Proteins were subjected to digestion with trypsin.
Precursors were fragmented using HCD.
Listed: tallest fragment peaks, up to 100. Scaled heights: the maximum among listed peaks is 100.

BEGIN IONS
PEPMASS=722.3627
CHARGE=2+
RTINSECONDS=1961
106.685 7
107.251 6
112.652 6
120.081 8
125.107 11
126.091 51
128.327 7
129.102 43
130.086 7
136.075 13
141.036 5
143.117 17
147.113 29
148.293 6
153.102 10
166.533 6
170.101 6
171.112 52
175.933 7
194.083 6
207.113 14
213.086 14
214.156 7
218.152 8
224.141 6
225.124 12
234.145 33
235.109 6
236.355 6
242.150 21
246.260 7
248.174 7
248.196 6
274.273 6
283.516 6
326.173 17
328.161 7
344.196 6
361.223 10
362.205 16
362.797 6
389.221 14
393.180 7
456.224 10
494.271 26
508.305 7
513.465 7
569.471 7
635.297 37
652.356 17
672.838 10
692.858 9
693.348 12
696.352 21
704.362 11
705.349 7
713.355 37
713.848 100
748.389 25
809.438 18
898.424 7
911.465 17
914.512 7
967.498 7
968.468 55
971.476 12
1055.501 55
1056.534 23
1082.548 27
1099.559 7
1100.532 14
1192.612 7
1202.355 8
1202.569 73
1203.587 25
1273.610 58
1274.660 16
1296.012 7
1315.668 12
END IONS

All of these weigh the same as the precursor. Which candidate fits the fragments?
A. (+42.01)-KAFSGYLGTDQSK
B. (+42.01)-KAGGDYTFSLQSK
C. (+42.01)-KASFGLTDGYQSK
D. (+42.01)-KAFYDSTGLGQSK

Option A.

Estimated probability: 99%
Fragment ions: parent-NH3++ at 713.85, y11 at 1202.57, y12 at 1273.61, y9 at 968.47, y10 at 1055.50, b1 at 171.11, y1-H2O at 129.10, y6 at 635.30, parent-H2O++ at 713.36, y2 at 234.15, y1 at 147.11, y7 at 748.39, b2 at 242.15, a1 at 143.12, y3 at 362.21, int. FS-CO at 207.11, b3 at 389.22, imm. Y at 136.08, b2-NH3 at 225.12, y8++ at 456.22, a3 at 361.22, imm. F at 120.08, a2 at 214.16, y1-NH3 at 130.09, b9 at 967.50, int. FS at 235.11, b2-H2O at 224.14, y3-H2O at 344.20